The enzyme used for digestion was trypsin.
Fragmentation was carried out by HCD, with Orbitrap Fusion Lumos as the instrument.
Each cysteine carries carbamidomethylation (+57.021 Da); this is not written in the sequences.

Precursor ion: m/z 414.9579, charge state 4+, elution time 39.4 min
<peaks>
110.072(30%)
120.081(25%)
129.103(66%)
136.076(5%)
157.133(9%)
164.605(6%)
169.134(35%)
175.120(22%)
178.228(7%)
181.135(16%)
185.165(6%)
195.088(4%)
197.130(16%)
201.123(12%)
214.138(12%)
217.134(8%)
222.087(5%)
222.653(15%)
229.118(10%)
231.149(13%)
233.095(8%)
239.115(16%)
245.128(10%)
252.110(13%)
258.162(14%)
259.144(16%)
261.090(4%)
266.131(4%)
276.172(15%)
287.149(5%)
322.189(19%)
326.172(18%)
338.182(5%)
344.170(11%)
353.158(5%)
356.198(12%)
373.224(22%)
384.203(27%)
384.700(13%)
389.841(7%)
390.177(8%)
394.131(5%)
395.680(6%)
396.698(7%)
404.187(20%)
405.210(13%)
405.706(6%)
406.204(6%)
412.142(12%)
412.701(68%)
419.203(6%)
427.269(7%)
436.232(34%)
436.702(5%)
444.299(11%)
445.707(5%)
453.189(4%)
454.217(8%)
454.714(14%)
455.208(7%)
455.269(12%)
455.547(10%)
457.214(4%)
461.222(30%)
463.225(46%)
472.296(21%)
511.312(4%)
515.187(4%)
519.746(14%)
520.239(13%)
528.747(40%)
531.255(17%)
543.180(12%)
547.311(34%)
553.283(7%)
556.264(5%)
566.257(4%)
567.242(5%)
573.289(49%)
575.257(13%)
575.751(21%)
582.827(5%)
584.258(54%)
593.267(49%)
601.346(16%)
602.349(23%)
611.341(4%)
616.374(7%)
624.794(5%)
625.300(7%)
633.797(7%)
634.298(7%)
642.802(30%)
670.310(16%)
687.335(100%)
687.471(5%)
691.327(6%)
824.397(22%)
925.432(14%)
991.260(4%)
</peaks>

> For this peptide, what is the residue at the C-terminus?
The residue is arginine (R).

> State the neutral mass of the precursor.
It comes to 1655.802 Da, via (m/z − 1.00728) × 4.

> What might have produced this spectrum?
{"KFPVEMTHNHNFR": "confident"}

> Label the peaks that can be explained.
110.072 [H immonium]; 120.081 [F immonium]; 169.134 [internal-PV-CO]; 175.120 [y1]; 197.130 [internal-PV]; 201.123 [internal-VE-CO]; 217.134 [internal-FP-CO]; 229.118 [internal-VE]; 233.095 [internal-MT]; 239.115 [internal-TH]; 245.128 [internal-FP]; 252.110 [internal-HN]; 258.162 [b2-H2O]; 259.144 [b2-NH3]; 261.090 [internal-EM]; 276.172 [b2]; 287.149 [y4²⁺]; 322.189 [y2]; 326.172 [internal-PVE]; 344.170 [y5²⁺]; 353.158 [internal-THN]; 356.198 [b3-NH3]; 373.224 [b3]; 404.187 [y6-NH3²⁺]; 412.701 [y6²⁺]; 419.203 [y3-NH3]; 436.232 [y3]; 444.299 [a4]; 454.217 [y7-H2O²⁺]; 454.714 [y7-NH3²⁺]; 455.269 [b4-NH3]; 457.214 [internal-PVEM]; 461.222 [y11³⁺]; 463.225 [y7²⁺]; 472.296 [b4]; 519.746 [y8-H2O²⁺]; 528.747 [y8²⁺]; 556.264 [y4-NH3]; 573.289 [y4]; 584.258 [y9-H2O²⁺]; 593.267 [y9²⁺]; 633.797 [y10-H2O²⁺]; 634.298 [y10-H2O²⁺+i]; 642.802 [y10²⁺]; 670.310 [y5-NH3]; 687.335 [y5]; 691.327 [y11²⁺]; 824.397 [y6]